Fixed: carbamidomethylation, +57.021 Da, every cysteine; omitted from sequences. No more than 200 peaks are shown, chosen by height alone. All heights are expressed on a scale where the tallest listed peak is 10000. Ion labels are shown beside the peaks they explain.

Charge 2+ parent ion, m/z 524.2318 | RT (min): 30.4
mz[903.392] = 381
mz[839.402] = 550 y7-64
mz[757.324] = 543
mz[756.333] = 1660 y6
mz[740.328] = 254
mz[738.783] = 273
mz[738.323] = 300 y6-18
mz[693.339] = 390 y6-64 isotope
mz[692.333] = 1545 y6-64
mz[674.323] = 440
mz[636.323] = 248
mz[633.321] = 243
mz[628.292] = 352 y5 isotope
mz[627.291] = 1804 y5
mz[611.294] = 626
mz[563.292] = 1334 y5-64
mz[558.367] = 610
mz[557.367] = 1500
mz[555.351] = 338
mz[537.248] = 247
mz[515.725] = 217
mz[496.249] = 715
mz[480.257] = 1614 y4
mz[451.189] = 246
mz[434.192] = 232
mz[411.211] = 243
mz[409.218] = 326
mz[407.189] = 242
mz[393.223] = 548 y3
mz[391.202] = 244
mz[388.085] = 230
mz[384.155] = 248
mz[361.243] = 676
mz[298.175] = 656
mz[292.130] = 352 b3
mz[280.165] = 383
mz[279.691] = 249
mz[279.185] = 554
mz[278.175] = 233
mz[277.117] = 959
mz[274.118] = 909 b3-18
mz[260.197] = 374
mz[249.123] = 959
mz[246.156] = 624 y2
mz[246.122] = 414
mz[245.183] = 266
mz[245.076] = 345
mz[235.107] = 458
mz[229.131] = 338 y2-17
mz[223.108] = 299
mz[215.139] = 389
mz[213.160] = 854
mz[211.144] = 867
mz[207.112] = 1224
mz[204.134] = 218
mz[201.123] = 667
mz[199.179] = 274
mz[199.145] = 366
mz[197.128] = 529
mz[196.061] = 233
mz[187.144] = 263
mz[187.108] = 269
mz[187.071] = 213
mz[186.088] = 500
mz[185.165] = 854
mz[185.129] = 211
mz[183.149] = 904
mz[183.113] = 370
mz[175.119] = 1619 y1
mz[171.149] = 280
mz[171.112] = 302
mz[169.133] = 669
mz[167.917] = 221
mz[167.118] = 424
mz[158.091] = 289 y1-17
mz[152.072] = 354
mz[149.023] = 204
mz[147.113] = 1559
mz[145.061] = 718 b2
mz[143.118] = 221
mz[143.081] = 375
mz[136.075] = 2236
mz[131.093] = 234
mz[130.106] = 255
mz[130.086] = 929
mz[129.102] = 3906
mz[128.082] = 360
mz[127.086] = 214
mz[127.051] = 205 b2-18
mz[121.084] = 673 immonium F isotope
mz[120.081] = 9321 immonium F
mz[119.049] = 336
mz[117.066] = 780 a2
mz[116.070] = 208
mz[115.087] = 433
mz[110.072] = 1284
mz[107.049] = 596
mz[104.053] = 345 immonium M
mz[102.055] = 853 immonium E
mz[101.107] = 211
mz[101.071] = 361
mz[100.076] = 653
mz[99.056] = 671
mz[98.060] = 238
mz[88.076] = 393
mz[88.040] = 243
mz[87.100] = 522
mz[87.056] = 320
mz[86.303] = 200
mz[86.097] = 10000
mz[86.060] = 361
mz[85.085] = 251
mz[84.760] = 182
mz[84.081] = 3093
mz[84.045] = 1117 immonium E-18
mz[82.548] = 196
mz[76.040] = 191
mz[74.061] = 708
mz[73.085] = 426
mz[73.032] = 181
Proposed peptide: GSFEM[+15.9949]SFAR - 99%
Bonds covered: 7 of 8
From protein: Elongation factor G (fusA, E6MJ20)
Residues: 663-671
Protein's organism: Pseudoramibacter alactolyticus
Neutral mass: 1046.449 Da

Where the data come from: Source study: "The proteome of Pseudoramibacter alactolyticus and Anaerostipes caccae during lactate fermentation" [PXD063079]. Species listed for the study: Anaerostipes caccae and Pseudoramibacter alactolyticus. Sample details: material: cells; time: mid-exponential phase. Digestion enzyme: trypsin. Run on Q Exactive, fragmented with HCD.